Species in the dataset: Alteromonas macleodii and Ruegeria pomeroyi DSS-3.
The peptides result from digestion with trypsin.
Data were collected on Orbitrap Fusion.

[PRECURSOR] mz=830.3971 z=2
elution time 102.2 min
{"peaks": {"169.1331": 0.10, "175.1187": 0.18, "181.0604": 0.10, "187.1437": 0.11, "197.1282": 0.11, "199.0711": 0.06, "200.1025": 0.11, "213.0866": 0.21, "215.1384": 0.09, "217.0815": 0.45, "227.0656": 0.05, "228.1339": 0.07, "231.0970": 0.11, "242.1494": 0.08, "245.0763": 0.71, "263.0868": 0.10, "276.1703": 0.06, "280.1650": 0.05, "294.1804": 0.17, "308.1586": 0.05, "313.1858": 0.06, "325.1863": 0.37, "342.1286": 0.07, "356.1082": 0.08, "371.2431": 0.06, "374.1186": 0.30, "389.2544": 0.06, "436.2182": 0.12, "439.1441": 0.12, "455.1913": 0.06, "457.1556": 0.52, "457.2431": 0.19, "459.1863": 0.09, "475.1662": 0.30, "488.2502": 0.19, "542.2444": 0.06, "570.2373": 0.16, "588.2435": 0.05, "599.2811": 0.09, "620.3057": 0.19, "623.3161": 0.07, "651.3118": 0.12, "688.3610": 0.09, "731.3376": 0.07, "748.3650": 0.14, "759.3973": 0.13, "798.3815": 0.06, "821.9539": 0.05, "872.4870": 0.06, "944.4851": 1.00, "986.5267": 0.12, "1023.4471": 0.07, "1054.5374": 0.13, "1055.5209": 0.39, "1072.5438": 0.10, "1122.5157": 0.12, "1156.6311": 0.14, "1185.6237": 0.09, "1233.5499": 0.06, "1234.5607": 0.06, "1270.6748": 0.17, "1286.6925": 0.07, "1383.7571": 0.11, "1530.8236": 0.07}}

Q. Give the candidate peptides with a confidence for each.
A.
1) DEETLQPVQYYFK (prob. 99%)

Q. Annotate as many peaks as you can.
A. 944.4851 y7, 245.0763 b2, 457.1556 b4-H2O, 217.0815 a2, 1055.5209 y8-NH3, 325.1863 internal QPV, 475.1662 b4, 374.1186 b3, 213.0866 internal ET-H2O, 488.2502 internal PVQY, 620.3057 y4, 457.2431 y3, 294.1804 y2, 570.2373 b5-H2O, 748.3650 y5, 651.3118 internal PVQYY, 231.0970 internal ET, 187.1437 internal TL-CO, 197.1282 internal PV, 169.1331 internal PV-CO, 1072.5438 y8, 1185.6237 y9, 215.1384 internal TL, 242.1494 internal LQ, 356.1082 b3-H2O, 228.1339 internal VQ, 731.3376 y5-NH3, 276.1703 y2-H2O, 455.1913 internal QYY, 798.3815 internal PVQYYF, 588.2435 b5, 227.0656 b2-H2O

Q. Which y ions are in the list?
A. y2, y3, y4, y5, y7, y8 and y9.